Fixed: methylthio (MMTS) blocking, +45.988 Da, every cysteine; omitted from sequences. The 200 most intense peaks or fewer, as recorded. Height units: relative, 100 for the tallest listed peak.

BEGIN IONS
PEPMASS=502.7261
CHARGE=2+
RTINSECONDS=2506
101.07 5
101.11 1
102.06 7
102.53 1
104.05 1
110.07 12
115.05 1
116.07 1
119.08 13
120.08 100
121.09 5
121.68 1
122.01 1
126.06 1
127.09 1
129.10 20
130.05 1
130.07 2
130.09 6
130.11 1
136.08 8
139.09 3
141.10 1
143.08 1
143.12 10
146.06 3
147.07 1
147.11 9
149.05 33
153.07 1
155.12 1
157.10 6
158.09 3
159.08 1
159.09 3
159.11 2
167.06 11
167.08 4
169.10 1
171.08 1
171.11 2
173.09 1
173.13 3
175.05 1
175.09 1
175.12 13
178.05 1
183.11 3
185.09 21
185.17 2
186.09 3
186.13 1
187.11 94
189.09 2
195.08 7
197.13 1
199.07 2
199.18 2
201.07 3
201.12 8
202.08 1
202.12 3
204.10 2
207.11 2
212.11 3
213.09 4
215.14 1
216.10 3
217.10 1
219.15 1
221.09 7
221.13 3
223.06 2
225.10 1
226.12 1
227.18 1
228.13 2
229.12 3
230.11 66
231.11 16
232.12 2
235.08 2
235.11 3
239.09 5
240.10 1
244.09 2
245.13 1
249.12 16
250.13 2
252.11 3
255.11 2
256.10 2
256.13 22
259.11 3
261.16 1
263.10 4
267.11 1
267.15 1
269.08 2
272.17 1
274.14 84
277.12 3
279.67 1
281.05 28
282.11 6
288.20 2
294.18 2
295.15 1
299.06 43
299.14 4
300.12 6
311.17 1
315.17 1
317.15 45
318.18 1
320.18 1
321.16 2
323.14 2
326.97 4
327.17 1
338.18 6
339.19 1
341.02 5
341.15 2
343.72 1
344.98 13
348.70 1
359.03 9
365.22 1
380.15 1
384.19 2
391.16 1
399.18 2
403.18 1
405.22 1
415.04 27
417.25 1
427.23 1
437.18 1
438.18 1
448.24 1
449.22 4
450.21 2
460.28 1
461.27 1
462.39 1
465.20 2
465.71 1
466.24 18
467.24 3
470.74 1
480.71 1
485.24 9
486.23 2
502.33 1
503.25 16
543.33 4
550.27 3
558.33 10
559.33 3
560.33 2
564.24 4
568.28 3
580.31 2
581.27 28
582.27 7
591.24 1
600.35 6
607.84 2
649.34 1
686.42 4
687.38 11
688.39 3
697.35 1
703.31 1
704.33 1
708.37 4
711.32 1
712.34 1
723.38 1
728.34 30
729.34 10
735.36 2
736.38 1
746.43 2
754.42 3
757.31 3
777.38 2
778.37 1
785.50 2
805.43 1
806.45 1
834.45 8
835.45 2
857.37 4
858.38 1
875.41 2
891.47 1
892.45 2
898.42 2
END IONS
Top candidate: EFFDQYR
Confidence in the match: near certain, 99%
Mods: none
Theoretical neutral mass: 1003.4399 Da
Cleavages seen: 6 of 6
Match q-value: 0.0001
From protein: Alanine aminotransferase, mitochondrial (ALT1, P52893)
Protein positions: 585-591
Stretches of unproven order: none
Identified fragments: 101.07 (immonium Q) | 102.06 (a(1)) | 120.08 (immonium F) | 121.09 (immonium F+i) | 136.08 (immonium Y) | 158.09 (y(1)-17) | 175.12 (y(1)) | 249.12 (a(2)) | 250.13 (a(2)+i) | 259.11 (b(2)-18) | 277.12 (b(2)) | 321.16 (y(2)-17) | 338.18 (y(2)) | 339.19 (y(2)+i) | 391.16 (internal FDQ) | 449.22 (y(3)-17) | 466.24 (y(3)) | 467.24 (y(3)+i) | 564.24 (y(4)-17) | 581.27 (y(4)) | 582.27 (y(4)+i) | 711.32 (y(5)-17) | 728.34 (y(5)) | 729.34 (y(5)+i) | 875.41 (y(6))

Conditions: Organism(s): Saccharomyces cerevisiae. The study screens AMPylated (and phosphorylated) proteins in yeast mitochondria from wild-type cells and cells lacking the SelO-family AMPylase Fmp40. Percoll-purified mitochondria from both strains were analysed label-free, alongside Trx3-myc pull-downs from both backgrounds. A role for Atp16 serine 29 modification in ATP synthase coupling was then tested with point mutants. Sample details: material: mitochondria; method: Orbitrap Exploris 480, DDA positive mode. The digest was prepared with trypsin.